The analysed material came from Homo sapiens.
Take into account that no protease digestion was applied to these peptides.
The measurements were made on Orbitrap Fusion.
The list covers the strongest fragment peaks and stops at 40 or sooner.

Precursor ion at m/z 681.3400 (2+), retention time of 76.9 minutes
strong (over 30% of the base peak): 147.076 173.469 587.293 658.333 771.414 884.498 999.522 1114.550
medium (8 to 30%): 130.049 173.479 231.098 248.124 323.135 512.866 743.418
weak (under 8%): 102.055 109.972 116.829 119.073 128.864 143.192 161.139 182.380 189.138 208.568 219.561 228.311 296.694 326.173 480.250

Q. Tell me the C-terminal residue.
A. It is glutamine (Q).

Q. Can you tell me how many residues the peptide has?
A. Its length is 13 residues.

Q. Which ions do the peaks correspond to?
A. y1 at 147.076; y2 at 248.124; b6 at 587.293; b7 at 658.333; b8 at 771.414; b9 at 884.498; b10 at 999.522; b11 at 1114.550; y1-NH3 at 130.049; y2-NH3 at 231.098; a8 at 743.418

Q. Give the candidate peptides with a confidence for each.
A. [Gln->pyro-Glu]-QPAAVHALIDDTQ
Confidence: 99%